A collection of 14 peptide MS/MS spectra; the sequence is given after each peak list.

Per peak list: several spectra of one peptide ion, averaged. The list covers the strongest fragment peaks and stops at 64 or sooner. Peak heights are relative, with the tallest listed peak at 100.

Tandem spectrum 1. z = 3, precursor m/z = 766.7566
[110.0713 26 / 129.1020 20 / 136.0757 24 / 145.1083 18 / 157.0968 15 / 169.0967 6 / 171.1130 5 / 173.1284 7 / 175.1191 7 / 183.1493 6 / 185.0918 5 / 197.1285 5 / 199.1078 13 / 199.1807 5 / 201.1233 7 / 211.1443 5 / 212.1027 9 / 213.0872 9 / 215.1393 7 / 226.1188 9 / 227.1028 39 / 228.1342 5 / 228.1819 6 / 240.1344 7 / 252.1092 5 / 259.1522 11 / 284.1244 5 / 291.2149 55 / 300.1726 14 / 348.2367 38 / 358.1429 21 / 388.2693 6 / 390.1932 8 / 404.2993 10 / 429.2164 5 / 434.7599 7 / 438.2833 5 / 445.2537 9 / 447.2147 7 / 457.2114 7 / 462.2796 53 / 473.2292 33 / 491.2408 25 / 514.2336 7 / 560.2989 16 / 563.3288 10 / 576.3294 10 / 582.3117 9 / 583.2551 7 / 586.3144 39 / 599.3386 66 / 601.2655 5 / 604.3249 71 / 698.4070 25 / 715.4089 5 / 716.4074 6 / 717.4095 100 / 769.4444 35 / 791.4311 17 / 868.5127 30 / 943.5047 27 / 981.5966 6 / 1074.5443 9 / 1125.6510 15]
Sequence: [iTRAQ4plex]-NMTIIPEMVGSIVAVHNGK[iTRAQ4plex] [0.99]
Monoisotopic mass: 2297.2479 Da; Bond coverage: 16 of 18
Peak identities:
110.0713: Imm-H
129.1020: internal-VG-CO
145.1083: tag ion
157.0968: internal-VG
171.1130: internal-VA
173.1284: internal-SI-CO
183.1493: internal-IP-CO
197.1285: internal-TI-H2O
199.1078: internal-PE-CO
201.1233: internal-SI
211.1443: internal-IP
215.1393: internal-TI
227.1028: internal-PE
252.1092: internal-HN
259.1522: b1
291.2149: y1
300.1726: y4 2+
348.2367: y2
358.1429: internal-PEM
390.1932: b2
434.7599: y7 2+
445.2537: y3-NH3
457.2114: internal-PEMV
462.2796: y3
473.2292: b3-H2O
491.2408: b3
514.2336: internal-PEMVG
563.3288: y10 2+
576.3294: a4
582.3117: y4-NH3
586.3144: b4-H2O
599.3386: y4
601.2655: internal-PEMVGS
604.3249: b4
698.4070: y5
717.4095: b5
769.4444: y6
791.4311: y14 2+
868.5127: y7
943.5047: b7
981.5966: y8
1074.5443: b8
1125.6510: y10

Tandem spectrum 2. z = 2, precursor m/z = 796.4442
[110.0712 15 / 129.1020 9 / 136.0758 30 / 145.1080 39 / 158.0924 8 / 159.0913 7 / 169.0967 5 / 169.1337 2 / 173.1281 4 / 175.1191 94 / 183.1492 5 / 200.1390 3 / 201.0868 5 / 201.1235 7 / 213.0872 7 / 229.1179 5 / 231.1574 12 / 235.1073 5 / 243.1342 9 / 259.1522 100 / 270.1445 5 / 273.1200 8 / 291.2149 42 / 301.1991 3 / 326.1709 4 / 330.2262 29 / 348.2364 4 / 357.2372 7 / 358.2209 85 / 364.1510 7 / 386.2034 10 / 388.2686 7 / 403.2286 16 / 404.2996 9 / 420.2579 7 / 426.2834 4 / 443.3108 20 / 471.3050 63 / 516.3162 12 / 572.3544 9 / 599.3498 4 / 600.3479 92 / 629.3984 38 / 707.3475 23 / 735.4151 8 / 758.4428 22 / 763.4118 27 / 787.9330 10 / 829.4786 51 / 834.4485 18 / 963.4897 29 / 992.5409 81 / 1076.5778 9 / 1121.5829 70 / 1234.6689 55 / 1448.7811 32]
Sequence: [iTRAQ4plex]-NVLEYAELIIDR [0.99]
Monoisotopic mass: 1590.8739 Da; Bond coverage: 10 of 11
Peak identities:
136.0758: Imm-Y
145.1080: tag ion
158.0924: y1-NH3
175.1191: y1
201.0868: internal-AE
201.1235: internal-ID-CO
229.1179: internal-ID
231.1574: a1
235.1073: internal-YA
243.1342: internal-LE
259.1522: b1
273.1200: y2-NH3
330.2262: a2
358.2209: b2
364.1510: internal-EYA
386.2034: y3-NH3
403.2286: y3
443.3108: a3
471.3050: b3
516.3162: y4
572.3544: a4
600.3479: b4
629.3984: y5
735.4151: a5
758.4428: y6
763.4118: b5
787.9330: precursor-NH3 2+
829.4786: y7
834.4485: b6
963.4897: b7
992.5409: y8
1076.5778: b8
1121.5829: y9
1234.6689: y10

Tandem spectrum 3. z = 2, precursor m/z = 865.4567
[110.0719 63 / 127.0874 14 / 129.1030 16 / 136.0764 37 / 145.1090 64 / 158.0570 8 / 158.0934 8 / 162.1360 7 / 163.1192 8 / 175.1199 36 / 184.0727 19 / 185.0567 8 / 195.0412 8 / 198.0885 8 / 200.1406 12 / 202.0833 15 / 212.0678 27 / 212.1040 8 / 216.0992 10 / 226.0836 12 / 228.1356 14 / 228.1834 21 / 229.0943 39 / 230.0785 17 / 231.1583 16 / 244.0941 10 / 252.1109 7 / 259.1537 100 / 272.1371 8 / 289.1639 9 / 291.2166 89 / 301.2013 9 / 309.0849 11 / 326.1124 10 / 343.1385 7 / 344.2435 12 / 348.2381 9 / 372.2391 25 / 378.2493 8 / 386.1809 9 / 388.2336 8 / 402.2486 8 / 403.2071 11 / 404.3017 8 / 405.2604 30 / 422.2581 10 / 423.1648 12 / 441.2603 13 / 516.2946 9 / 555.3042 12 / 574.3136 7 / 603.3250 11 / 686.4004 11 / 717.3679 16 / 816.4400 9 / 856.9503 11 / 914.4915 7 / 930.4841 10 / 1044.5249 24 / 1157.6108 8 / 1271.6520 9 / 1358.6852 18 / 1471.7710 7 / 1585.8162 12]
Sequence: [iTRAQ4plex]-NISNINNVNSINNR [0.99]
Monoisotopic mass: 1728.8989 Da; Bond coverage: 13 of 13
Peak identities:
145.1090: tag ion
158.0934: y1-NH3
175.1199: y1
231.1583: a1
259.1537: b1
272.1371: y2-NH3
289.1639: y2
344.2435: a2
372.2391: b2
386.1809: y3-NH3
403.2071: y3
441.2603: b3-H2O
516.2946: y4
555.3042: b4-H2O
603.3250: y5
686.4004: b5
717.3679: y6
816.4400: y7
856.9503: precursor-NH3 2+
914.4915: b7
930.4841: y8
1044.5249: y9
1157.6108: y10
1271.6520: y11
1358.6852: y12
1471.7710: y13

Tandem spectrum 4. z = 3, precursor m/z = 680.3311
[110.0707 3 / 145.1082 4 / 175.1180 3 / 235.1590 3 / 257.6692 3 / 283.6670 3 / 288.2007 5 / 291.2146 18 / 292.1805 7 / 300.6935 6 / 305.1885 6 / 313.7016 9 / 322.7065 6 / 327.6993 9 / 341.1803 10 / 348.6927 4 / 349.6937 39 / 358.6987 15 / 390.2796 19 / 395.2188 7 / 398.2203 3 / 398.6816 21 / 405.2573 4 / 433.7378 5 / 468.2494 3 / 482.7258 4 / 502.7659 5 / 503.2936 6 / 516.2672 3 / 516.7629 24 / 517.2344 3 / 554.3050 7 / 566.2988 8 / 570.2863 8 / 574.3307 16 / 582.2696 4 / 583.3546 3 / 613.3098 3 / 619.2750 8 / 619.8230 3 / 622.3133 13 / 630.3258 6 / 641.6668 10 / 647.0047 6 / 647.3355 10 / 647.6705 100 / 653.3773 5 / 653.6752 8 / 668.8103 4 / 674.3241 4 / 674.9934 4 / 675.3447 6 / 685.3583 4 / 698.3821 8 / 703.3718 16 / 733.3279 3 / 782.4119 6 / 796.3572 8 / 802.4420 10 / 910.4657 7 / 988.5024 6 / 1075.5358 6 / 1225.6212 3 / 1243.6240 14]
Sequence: [iTRAQ4plex]-RRGS[Phospho]DPASGEVEASQLR [0.99]
Monoisotopic mass: 2037.9715 Da; Bond coverage: 10 of 16
Peak identities:
145.1082: tag ion
175.1180: y1
257.6692: b3 2+
288.2007: y2
292.1805: b4-H3PO4 2+
349.6937: b5-H3PO4 2+
398.2203: b6-H3PO4 2+
398.6816: b5 2+
433.7378: b7-H3PO4 2+
482.7258: b7 2+
503.2936: y4
517.2344: b8-H2O 2+
570.2863: b10-H3PO4 2+
574.3307: y5
583.3546: b4-H3PO4
613.3098: y12-H2O 2+
619.2750: b10 2+
619.8230: b11-H3PO4 2+
622.3133: y12 2+
647.6705: precursor-H3PO4 3+
668.8103: b11 2+
674.3241: precursor-H2O 3+
685.3583: y6-H2O
698.3821: b5-H3PO4
703.3718: y6
733.3279: b12 2+
796.3572: b5
802.4420: y7
988.5024: y9
1075.5358: y10
1225.6212: y12-H2O
1243.6240: y12

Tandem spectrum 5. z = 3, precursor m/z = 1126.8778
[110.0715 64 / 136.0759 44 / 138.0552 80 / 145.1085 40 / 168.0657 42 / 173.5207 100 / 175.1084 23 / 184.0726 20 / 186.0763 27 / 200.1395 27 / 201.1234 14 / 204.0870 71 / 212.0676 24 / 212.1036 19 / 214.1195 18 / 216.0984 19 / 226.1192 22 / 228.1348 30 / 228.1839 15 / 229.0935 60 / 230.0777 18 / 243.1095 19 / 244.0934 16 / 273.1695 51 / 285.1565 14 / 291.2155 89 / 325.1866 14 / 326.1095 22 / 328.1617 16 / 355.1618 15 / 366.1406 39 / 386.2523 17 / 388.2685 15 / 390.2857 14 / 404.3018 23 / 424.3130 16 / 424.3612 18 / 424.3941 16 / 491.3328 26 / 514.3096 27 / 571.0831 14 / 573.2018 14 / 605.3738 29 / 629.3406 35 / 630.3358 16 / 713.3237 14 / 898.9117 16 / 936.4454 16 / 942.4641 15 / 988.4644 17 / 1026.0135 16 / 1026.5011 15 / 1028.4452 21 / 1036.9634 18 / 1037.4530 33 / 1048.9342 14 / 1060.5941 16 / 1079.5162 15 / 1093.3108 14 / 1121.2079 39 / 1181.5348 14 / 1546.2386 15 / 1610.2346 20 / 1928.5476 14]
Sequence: [iTRAQ4plex]-QIQDNNENIDNTDHYNFVNNNLNSLK[iTRAQ4plex] [0.90]
Monoisotopic mass: 3377.6116 Da; Bond coverage: 11 of 25
Peak identities:
110.0715: Imm-H
136.0759: Imm-Y
145.1085: tag ion
273.1695: b1
291.2155: y1
328.1617: internal-VNN
386.2523: b2
404.3018: y2
491.3328: y3
514.3096: b3
605.3738: y4
629.3406: b4
630.3358: b4 isotope
1026.0135: y16 2+
1026.5011: y16 2+ isotope
1028.4452: b16-NH3 2+
1036.9634: b16 2+
1037.4530: b16 2+ isotope
1060.5941: y8
1121.2079: precursor-NH3 3+

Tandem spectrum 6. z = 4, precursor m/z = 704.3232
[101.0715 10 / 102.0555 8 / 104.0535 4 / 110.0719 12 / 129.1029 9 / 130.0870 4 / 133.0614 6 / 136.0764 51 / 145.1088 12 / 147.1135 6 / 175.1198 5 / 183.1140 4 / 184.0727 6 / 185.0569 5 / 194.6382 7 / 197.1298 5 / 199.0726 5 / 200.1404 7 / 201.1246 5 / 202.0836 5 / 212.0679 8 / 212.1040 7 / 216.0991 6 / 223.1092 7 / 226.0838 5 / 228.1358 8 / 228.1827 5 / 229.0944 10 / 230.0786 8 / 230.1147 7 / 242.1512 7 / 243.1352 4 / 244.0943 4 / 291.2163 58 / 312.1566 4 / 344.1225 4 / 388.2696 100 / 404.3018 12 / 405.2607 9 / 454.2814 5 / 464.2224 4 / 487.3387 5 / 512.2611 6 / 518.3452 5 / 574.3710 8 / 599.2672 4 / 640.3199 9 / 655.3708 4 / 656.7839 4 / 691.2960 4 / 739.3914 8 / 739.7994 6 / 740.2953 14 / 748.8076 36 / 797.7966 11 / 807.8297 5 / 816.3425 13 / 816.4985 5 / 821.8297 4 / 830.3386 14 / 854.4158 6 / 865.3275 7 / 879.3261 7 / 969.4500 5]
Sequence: [iTRAQ4plex]-TEHQVDDNNDS[Phospho]DYLQIESVPK[iTRAQ4plex] [0.99]
Monoisotopic mass: 2813.2636 Da; Bond coverage: 14 of 20; Source protein: Potassium channel K1 (K1, Q8I5E6)
Peak identities:
101.0715: Imm-Q
102.0555: Imm-E
110.0719: Imm-H
136.0764: Imm-Y
145.1088: tag ion
194.6382: y2 2+
197.1298: internal-VP
200.1404: internal-QV-CO
202.0836: internal-DN-CO
228.1358: internal-QV
229.0944: internal-NN
230.0786: internal-DN
242.1512: internal-LQ
243.1352: internal-IE
291.2163: y1
344.1225: internal-DNN
388.2696: y2
487.3387: y3
512.2611: b3
574.3710: y4
599.2672: b9 2+
640.3199: b4
656.7839: b10 2+
691.2960: b11-H3PO4 2+
739.3914: b5
748.8076: b12-H3PO4 2+
797.7966: b12 2+
816.4985: y6
830.3386: b13-H3PO4 2+
854.4158: b6
879.3261: b13 2+
969.4500: b7

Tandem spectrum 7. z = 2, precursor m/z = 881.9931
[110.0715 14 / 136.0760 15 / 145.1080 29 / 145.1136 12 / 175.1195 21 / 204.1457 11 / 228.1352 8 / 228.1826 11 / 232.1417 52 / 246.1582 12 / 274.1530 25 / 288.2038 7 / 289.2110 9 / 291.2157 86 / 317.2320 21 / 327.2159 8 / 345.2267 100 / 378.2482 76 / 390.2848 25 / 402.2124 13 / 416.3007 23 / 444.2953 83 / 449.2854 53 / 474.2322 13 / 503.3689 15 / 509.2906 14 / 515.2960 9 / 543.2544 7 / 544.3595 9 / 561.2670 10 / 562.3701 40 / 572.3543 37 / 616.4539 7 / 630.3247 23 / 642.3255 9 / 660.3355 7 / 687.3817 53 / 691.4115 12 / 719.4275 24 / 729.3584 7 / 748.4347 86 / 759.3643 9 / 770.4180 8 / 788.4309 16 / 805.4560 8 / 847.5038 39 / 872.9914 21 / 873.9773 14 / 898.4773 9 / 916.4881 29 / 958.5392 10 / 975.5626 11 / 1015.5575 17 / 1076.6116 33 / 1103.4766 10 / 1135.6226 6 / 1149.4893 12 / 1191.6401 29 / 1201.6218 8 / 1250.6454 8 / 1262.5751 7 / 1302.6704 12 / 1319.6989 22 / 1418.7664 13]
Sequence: [iTRAQ4plex]-SIVQDTQVGELASK[iTRAQ4plex] [0.99]
Monoisotopic mass: 1761.9716 Da; Bond coverage: 13 of 13
Peak identities:
145.1080: tag ion
204.1457: a1
228.1352: internal-VQ
232.1417: b1
291.2157: y1
317.2320: a2
327.2159: b2-H2O
345.2267: b2
378.2482: y2
416.3007: a3
444.2953: b3
449.2854: y3
544.3595: y4-H2O
562.3701: y4
572.3543: b4
687.3817: b5
691.4115: y5
748.4347: y6
770.4180: b6-H2O
788.4309: b6
847.5038: y7
872.9914: precursor-H2O 2+
898.4773: b7-H2O
916.4881: b7
958.5392: y8-NH3
975.5626: y8
1015.5575: b8
1076.6116: y9
1191.6401: y10
1201.6218: b10
1302.6704: y11-NH3
1319.6989: y11
1418.7664: y12

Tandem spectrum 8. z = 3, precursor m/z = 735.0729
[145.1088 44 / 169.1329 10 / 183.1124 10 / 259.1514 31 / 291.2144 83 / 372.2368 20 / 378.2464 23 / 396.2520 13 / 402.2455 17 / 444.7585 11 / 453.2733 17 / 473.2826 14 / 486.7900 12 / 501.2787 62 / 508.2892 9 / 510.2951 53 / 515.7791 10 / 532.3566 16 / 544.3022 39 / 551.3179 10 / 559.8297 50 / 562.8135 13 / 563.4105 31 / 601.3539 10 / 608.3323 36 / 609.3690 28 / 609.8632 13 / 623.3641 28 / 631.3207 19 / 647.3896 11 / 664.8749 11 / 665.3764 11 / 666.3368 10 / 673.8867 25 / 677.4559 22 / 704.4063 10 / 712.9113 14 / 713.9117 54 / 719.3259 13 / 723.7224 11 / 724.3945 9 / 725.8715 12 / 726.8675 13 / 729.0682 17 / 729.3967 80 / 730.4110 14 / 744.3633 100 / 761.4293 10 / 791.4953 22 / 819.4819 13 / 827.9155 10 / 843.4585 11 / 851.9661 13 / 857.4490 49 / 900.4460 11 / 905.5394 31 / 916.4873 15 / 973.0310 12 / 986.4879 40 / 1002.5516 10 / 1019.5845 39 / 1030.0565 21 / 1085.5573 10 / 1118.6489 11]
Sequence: [iTRAQ4plex]-NIEENIEVVNNNNK[iTRAQ4plex]K[iTRAQ4plex] [0.99]
Monoisotopic mass: 2202.1970 Da; Bond coverage: 13 of 14
Peak identities:
145.1088: tag ion
259.1514: b1
291.2144: y1
372.2368: b2
396.2520: y4 2+
444.7585: y5-NH3 2+
453.2733: y5 2+
473.2826: a3
501.2787: b3
510.2951: y6 2+
551.3179: y7-NH3 2+
559.8297: y7 2+
563.4105: y2
609.3690: y8 2+
609.8632: y8 2+ isotope
664.8749: y9-H2O 2+
665.3764: y9-NH3 2+
673.8867: y9 2+
677.4559: y3
729.0682: precursor-H2O 3+
729.3967: precursor-NH3 3+
744.3633: b5
791.4953: y4
843.4585: y12-NH3 2+
851.9661: y12 2+
857.4490: b6
905.5394: y5
916.4873: y13 2+
973.0310: y14 2+
986.4879: b7
1002.5516: y6-NH3
1019.5845: y6
1085.5573: b8
1118.6489: y7

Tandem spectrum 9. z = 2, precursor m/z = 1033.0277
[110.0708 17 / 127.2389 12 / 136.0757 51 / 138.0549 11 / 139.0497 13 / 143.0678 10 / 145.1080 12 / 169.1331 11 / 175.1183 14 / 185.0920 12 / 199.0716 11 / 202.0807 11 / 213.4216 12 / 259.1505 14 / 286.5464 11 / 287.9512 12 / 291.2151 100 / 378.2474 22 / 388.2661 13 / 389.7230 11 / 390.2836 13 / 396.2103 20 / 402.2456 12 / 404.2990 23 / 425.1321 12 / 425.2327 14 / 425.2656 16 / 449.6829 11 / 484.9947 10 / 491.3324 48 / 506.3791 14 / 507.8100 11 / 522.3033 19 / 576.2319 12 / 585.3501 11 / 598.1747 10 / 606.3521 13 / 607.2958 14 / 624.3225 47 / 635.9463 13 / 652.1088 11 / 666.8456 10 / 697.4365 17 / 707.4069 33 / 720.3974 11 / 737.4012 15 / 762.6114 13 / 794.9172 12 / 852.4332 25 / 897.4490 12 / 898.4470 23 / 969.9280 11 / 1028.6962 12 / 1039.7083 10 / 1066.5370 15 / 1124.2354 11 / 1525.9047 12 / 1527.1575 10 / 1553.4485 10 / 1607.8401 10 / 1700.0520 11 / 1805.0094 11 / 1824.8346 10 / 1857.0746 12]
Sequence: [iTRAQ4plex]-NHIDLDFPFDTDTVK[iTRAQ4plex] [0.99]
Monoisotopic mass: 2064.0408 Da; Bond coverage: 11 of 14; Source protein: Merozoite surface protein P92 (PF92, Q8ID66)
Peak identities:
110.0708: Imm-H
145.1080: tag ion
259.1505: b1
291.2151: y1
390.2836: y2
396.2103: b2
491.3324: y3
576.2319: internal-PFDTD
606.3521: y4
624.3225: b4
707.4069: y5
737.4012: b5
852.4332: b6
1066.5370: y8

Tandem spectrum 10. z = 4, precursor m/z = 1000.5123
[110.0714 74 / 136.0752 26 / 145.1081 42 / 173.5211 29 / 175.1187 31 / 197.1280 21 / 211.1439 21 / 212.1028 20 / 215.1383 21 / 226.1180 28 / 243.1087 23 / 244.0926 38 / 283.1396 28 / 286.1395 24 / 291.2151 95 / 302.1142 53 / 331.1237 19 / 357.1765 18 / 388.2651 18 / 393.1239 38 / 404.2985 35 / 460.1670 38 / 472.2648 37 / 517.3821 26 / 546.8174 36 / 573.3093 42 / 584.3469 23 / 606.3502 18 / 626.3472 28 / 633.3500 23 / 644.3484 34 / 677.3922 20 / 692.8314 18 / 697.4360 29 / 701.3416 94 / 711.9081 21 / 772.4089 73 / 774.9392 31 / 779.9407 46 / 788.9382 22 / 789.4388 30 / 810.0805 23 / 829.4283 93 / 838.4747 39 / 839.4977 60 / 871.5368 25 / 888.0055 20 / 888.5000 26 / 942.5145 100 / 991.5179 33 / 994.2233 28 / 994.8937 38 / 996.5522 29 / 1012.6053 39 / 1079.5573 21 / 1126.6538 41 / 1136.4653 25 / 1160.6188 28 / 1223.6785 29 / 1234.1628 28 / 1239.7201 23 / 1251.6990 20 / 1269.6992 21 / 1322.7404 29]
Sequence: [iTRAQ4plex]-QQATAQGISENEMFGGQSANQPVLEINPNHFIIK[iTRAQ4plex] [0.90]
Monoisotopic mass: 3998.0200 Da; Bond coverage: 15 of 33
Peak identities:
110.0714: Imm-H
145.1081: tag ion
243.1087: internal-GGQ
291.2151: y1
331.1237: internal-SEN
357.1765: internal-EIN
404.2985: y2
460.1670: internal-SENE
472.2648: b3
517.3821: y3
573.3093: b4
626.3472: b5-H2O
644.3484: b5
772.4089: b6
829.4283: b7
839.4977: y13 2+
942.5145: b8
1012.6053: y7
1126.6538: y8
1160.6188: y20 2+
1234.1628: y21 2+
1239.7201: y9

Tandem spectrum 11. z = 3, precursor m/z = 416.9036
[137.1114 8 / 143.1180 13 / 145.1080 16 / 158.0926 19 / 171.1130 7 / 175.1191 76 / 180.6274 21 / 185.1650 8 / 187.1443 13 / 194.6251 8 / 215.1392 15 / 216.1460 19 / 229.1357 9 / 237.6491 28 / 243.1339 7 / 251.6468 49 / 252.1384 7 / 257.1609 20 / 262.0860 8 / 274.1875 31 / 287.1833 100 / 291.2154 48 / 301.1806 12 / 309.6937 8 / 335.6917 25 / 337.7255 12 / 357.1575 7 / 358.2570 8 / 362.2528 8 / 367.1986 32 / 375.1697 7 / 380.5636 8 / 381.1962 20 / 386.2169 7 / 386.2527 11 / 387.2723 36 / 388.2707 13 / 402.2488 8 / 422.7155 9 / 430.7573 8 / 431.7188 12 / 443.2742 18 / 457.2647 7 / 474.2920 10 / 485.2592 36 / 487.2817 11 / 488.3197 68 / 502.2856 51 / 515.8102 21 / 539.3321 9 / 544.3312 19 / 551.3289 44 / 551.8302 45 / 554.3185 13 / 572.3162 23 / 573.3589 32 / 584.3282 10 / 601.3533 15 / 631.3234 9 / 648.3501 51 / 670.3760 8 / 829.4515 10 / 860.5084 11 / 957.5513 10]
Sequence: [iTRAQ4plex]-RSNVC[Carbamidomethyl]TLVR [0.99]
Monoisotopic mass: 1247.6890 Da; Bond coverage: 7 of 8
Peak identities:
145.1080: tag ion
158.0926: y1-NH3
175.1191: y1
187.1443: internal-TL-CO
194.6251: b2 2+
215.1392: internal-TL
243.1339: b3-NH3 2+
251.6468: b3 2+
257.1609: y2-NH3
262.0860: internal-C[Carbamidomethyl]T
274.1875: y2
301.1806: b4 2+
357.1575: internal-C[Carbamidomethyl]TL-H2O
375.1697: internal-C[Carbamidomethyl]TL
381.1962: b5 2+
387.2723: y3
388.2707: y3 isotope
422.7155: b6-H2O 2+
431.7188: b6 2+
474.2920: a3
485.2592: b3-NH3
488.3197: y4
502.2856: b3
573.3589: a4
584.3282: b4-NH3
601.3533: b4
631.3234: y5-NH3
648.3501: y5

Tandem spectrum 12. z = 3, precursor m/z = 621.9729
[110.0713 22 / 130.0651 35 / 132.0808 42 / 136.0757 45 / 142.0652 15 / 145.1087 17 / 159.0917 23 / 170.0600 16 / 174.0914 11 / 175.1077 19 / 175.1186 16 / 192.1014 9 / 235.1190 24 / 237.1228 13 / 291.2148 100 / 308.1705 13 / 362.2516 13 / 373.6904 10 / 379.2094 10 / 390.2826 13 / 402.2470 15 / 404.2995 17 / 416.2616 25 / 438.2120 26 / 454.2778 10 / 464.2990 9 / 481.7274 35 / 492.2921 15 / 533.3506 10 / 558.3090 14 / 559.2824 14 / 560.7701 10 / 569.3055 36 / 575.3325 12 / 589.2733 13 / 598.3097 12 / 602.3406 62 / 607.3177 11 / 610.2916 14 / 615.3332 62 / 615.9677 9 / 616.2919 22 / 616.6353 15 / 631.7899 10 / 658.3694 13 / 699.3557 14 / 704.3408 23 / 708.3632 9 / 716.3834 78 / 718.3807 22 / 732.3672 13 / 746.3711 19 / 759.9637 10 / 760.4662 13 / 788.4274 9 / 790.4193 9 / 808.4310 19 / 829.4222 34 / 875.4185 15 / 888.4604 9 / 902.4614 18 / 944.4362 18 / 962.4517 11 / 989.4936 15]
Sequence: [iTRAQ4plex]-RAGEGMESWNWQIR [0.99]
Monoisotopic mass: 1862.8968 Da; Bond coverage: 9 of 13
Peak identities:
145.1087: tag ion
159.0917: Imm-W
175.1186: y1
308.1705: b5 2+
373.6904: b6 2+
416.2616: y3
438.2120: b7 2+
481.7274: b8 2+
558.3090: b4
598.3097: b5-NH3
602.3406: y4
615.3332: b5
615.9677: precursor-H2O 3+
616.2919: precursor-NH3 3+
616.6353: precursor-NH3 3+ isotope
631.7899: b10 2+
699.3557: y5-NH3
716.3834: y5
718.3807: a6
746.3711: b6
875.4185: b7
902.4614: y6
944.4362: b8-H2O
962.4517: b8
989.4936: y7

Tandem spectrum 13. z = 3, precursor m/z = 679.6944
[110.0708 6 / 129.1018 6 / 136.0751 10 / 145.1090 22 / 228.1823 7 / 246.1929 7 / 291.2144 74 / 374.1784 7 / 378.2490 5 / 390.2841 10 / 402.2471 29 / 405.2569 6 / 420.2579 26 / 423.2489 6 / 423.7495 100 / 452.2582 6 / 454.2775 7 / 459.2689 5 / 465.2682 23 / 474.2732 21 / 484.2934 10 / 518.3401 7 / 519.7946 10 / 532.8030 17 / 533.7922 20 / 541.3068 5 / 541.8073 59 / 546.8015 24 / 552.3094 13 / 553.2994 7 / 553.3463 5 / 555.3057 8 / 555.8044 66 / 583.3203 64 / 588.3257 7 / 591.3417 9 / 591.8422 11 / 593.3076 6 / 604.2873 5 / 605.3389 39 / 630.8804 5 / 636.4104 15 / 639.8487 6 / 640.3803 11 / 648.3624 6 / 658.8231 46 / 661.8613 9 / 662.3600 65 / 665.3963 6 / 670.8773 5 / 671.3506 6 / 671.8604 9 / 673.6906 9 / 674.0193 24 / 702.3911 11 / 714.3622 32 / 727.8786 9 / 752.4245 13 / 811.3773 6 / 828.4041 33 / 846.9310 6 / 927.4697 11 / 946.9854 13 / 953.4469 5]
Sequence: [iTRAQ4plex]-SINK[iTRAQ4plex]DTYVNMYEK[iTRAQ4plex] [0.99]
Monoisotopic mass: 2036.0614 Da; Bond coverage: 10 of 12
Peak identities:
136.0751: Imm-Y
145.1090: tag ion
291.2144: y1
402.2471: y2-H2O
420.2579: y2
423.7495: b5 2+
459.2689: b3
465.2682: b6-H2O 2+
474.2732: b6 2+
546.8015: b7-H2O 2+
555.8044: b7 2+
583.3203: y3
605.3389: b8 2+
662.3600: b9 2+
673.6906: precursor-H2O 3+
674.0193: precursor-NH3 3+
714.3622: y4
727.8786: b10 2+
811.3773: y5-NH3
828.4041: y5
846.9310: y11 2+
927.4697: y6

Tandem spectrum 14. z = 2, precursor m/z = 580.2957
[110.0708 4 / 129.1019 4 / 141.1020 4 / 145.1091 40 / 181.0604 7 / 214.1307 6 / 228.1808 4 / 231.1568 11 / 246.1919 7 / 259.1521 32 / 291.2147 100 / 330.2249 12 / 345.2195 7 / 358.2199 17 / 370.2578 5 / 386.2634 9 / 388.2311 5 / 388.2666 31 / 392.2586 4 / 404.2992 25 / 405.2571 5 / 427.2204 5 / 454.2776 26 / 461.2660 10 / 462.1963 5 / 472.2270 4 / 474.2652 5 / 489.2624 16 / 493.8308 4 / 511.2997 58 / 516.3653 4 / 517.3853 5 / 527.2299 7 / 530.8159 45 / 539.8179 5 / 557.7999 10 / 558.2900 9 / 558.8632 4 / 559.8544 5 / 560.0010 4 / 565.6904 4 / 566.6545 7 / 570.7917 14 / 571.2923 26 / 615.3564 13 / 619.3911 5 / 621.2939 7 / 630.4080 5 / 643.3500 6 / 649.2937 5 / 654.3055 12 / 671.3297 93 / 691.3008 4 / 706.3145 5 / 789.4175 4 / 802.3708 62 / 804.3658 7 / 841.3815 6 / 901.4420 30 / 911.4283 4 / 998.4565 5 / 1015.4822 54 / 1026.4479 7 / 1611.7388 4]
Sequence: [iTRAQ4plex]-NVMC[Carbamidomethyl]GYK[iTRAQ4plex] [0.99]
Monoisotopic mass: 1158.5769 Da; Bond coverage: 6 of 6
Peak identities:
145.1091: tag ion
231.1568: a1
259.1521: b1
291.2147: y1
330.2249: a2
358.2199: b2
454.2776: y2
461.2660: a3
489.2624: b3
511.2997: y3
571.2923: precursor-H2O 2+
621.2939: a4
649.2937: b4
654.3055: y4-NH3
671.3297: y4
706.3145: b5
802.3708: y5
901.4420: y6

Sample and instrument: The sample was taken from Plasmodium falciparum. Fragmentation used: HCD.